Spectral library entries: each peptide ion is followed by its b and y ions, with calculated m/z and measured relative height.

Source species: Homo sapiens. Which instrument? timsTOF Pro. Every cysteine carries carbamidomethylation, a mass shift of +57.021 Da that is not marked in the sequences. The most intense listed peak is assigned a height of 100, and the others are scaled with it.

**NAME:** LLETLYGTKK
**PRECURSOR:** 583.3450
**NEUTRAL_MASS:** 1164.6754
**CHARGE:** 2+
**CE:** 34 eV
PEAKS
227.1754 Th / 62 = b2
275.2078 Th / 38 = y2
356.2180 Th / 47 = b3
457.2657 Th / 62 = b4
709.4243 Th / 28 = y6
810.4720 Th / 64 = y7
891.4822 Th / 41 = b8
939.5146 Th / 100 = y8
1019.5771 Th / 39 = b9
1052.5986 Th / 43 = y9

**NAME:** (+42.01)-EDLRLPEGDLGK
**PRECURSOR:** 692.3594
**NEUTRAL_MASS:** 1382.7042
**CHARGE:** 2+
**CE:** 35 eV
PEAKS
317.2183 Th / 23 = y3
432.2453 Th / 25 = y4
489.2668 Th / 59 = y5
556.2725 Th / 100 = b4
618.3093 Th / 65 = y6
669.3566 Th / 78 = b5
715.3621 Th / 52 = y7
766.4094 Th / 44 = b6
828.4462 Th / 67 = y8
895.4520 Th / 28 = b7
952.4734 Th / 14 = b8
1067.5004 Th / 82 = b9
1180.5845 Th / 62 = b10
1237.6060 Th / 65 = b11

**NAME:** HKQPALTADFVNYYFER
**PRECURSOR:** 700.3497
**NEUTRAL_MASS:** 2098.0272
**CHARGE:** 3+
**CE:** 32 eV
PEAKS
266.1612 Th / 60 = b2
388.7243 Th / 38 = b7^2+
394.2197 Th / 10 = b3
451.2299 Th / 17 = y3
481.7563 Th / 100 = b9^2+
555.2905 Th / 27 = b10^2+
562.3096 Th / 21 = b5
569.2719 Th / 27 = y8^2+
604.8248 Th / 42 = b11^2+
614.2933 Th / 22 = y4
626.7853 Th / 24 = y9^2+
661.8462 Th / 37 = b12^2+
675.3937 Th / 10 = b6
712.8277 Th / 29 = y11^2+
743.3779 Th / 19 = b13^2+
776.4413 Th / 17 = b7
777.3566 Th / 64 = y5
824.9095 Th / 10 = b14^2+
847.4785 Th / 13 = b8
891.3995 Th / 42 = y6
962.5054 Th / 18 = b9
990.4680 Th / 27 = y7
1109.5739 Th / 14 = b10
1137.5364 Th / 4 = y8
1208.6422 Th / 9 = b11
1252.5634 Th / 14 = y9
1323.6005 Th / 22 = y10

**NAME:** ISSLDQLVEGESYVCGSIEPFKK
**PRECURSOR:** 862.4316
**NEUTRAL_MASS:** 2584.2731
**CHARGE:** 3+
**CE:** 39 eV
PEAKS
201.1234 Th / 68 = b2
275.2078 Th / 61 = y2
288.1554 Th / 46 = b3
401.2395 Th / 21 = b4
516.2664 Th / 69 = b5
519.3289 Th / 55 = y4
533.2735 Th / 100 = y9^2+
644.3250 Th / 36 = b6
648.3715 Th / 9 = y5
707.8554 Th / 50 = y12^2+
757.4091 Th / 37 = b7
761.4556 Th / 9 = y6
772.3767 Th / 35 = y13^2+
800.8875 Th / 64 = y14^2+
848.4876 Th / 62 = y7
856.4775 Th / 9 = b8
865.4087 Th / 84 = y15^2+
905.5091 Th / 40 = y8
914.9429 Th / 43 = y16^2+
971.4850 Th / 45 = y17^2+
985.5201 Th / 20 = b9
1035.5143 Th / 46 = y18^2+
1065.5398 Th / 24 = y9
1093.0277 Th / 55 = y19^2+
1149.5697 Th / 44 = y20^2+
1164.6082 Th / 72 = y10
1171.5841 Th / 8 = b11
1193.0858 Th / 64 = y21^2+
1236.6018 Th / 56 = y22^2+
1258.6161 Th / 44 = b12
1327.6715 Th / 31 = y11

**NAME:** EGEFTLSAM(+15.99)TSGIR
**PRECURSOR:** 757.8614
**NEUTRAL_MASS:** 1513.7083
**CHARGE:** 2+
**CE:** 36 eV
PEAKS
316.1139 Th / 100 = b3
432.2565 Th / 52 = y4
533.3042 Th / 46 = y5
564.2300 Th / 37 = b5
677.3141 Th / 34 = b6
680.3396 Th / 45 = y6
751.3767 Th / 46 = y7
764.3461 Th / 26 = b7
835.3832 Th / 15 = b8
838.4088 Th / 65 = y8
951.4928 Th / 44 = y9
1052.5405 Th / 28 = y10
1199.6089 Th / 6 = y11

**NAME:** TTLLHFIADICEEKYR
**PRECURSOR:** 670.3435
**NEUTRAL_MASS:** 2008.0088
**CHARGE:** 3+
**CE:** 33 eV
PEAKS
203.1026 Th / 35 = b2
316.1867 Th / 45 = b3
338.1823 Th / 18 = y2
357.2027 Th / 30 = b6^2+
362.6848 Th / 48 = y5^2+
429.2708 Th / 26 = b4
442.7002 Th / 44 = y6^2+
466.2773 Th / 67 = y3
499.2422 Th / 59 = y7^2+
506.7767 Th / 15 = b9^2+
556.7557 Th / 41 = y8^2+
566.3297 Th / 47 = b5
592.2742 Th / 29 = y9^2+
595.3198 Th / 23 = y4
643.3341 Th / 34 = b11^2+
648.8163 Th / 34 = y10^2+
707.8554 Th / 32 = b12^2+
713.3981 Th / 39 = b6
722.3505 Th / 16 = y11^2+
724.3624 Th / 38 = y5
790.8799 Th / 100 = y12^2+
826.4822 Th / 29 = b7
847.4219 Th / 14 = y13^2+
884.3931 Th / 83 = y6
897.5193 Th / 29 = b8
917.9558 Th / 31 = b15^2+
954.4879 Th / 20 = y15^2+
997.4772 Th / 11 = y7
1012.5462 Th / 28 = b9
1112.5040 Th / 19 = y8
1183.5413 Th / 30 = y9
1296.6252 Th / 29 = y10
1443.6937 Th / 11 = y11